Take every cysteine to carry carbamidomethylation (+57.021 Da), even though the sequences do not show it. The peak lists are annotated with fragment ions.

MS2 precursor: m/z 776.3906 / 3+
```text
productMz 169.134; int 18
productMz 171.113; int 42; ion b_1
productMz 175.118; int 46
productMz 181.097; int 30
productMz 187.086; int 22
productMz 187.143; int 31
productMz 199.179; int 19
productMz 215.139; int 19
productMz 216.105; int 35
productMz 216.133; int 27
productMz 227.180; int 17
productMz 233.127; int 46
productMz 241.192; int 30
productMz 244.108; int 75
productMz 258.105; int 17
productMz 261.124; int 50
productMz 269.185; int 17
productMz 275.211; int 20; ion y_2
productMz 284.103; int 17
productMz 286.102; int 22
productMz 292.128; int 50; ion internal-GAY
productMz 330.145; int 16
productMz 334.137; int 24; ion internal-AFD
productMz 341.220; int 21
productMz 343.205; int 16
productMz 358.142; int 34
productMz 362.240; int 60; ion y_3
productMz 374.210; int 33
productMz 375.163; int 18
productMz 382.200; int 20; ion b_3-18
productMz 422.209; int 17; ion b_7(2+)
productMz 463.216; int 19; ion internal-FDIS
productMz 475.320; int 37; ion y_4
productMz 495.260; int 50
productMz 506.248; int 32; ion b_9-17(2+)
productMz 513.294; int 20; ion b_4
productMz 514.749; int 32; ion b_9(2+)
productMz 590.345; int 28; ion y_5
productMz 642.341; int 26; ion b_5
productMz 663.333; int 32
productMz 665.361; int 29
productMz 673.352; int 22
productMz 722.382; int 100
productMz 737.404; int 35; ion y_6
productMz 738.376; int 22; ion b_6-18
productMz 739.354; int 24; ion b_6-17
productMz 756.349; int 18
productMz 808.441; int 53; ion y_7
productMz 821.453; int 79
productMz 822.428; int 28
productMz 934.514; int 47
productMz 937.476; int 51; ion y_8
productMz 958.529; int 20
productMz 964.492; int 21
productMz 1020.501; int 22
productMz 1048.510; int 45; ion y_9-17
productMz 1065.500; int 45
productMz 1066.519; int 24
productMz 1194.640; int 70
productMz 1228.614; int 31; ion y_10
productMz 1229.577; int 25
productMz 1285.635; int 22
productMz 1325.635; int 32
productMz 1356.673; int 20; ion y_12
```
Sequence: (+42.01)-KQTIENSQGAYQEAFDISKK [90%]
PTMs: acetylation on the N-terminus
Calculated monoisotopic mass: 2326.1441 Da
Source protein: 14-3-3 protein theta (Ywhaq, P68254)
Species: Mus musculus

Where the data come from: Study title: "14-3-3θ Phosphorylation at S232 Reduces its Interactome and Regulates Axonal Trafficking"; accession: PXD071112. organism=Mus musculus. Experimental condition: material: cerebral cortex; genotype: 14-3-3θ S232A knock-in; sex: male; time: 3 months of age; extract: anti-14-3-3θ immunoprecipitation. The peptides result from digestion with trypsin. Run on LTQ Orbitrap Velos, fragmented with HCD.